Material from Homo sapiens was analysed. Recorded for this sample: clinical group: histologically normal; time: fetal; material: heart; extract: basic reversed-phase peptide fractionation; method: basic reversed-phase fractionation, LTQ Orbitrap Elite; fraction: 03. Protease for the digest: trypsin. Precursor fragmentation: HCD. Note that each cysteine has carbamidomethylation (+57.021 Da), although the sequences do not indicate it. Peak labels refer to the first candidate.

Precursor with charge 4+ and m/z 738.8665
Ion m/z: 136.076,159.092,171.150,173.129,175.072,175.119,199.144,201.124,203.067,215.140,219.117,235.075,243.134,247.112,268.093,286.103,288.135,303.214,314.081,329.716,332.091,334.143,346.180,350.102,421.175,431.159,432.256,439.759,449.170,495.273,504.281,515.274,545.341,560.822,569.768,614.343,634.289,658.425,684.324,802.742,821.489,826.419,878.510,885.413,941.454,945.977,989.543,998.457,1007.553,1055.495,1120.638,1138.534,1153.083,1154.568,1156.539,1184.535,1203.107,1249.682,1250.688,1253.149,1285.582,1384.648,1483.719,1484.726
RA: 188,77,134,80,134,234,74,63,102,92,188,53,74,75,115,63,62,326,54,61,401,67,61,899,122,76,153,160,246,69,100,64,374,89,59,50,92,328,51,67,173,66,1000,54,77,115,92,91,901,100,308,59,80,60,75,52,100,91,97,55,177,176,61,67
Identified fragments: 175.119 (y1); 303.214 (y2); 432.256 (y3); 545.341 (y4); 658.425 (y5); 329.716 (y5^2); 821.489 (y6); 878.510 (y7); 439.759 (y7^2); 1007.553 (y8); 504.281 (y8^2); 1120.638 (y9); 560.822 (y9^2); 1249.682 (y10); 945.977 (y17^2); 1203.107 (y21^2); 203.067 (b2); 350.102 (b3); 449.170 (b4); 989.543 (y8-H2O); 495.273 (y8-H2O^2); 286.103 (b3-CH4SO); 332.091 (b3-H2O); 431.159 (b4-H2O); 175.072 (a2); 421.175 (a4); 171.150 (internal VV-CO); 173.129 (internal VT-CO); 199.144 (internal VV); 201.124 (internal VT); 215.140 (internal EI-CO); 219.117 (internal M(+15.99)V-CO); 235.075 (internal SM(+15.99)); 243.134 (internal EI); 247.112 (internal M(+15.99)V); 288.135 (internal TW); 334.143 (internal SM(+15.99)V); 346.180 (internal M(+15.99)VV); 515.274 (internal TWAR); 136.076 (Y immonium); 159.092 (W immonium); 1250.688 (y10 iso1)
Candidate sequences: {"DSM(+15.99)VVTWARPVDDGGTEIEGYILEKR": 0.99}
Theoretical neutral mass: 2951.4335 Da | Precursor error: +1.2 ppm | Explained intensity: 82% | Bonds covered: 15 of 25 | Source protein: Titin (TTN, Q8WZ42) | Location: 25843-25868 | Protein's organism: Homo sapiens | Order taken from the database: D1-S2, T6-R9, P10-T16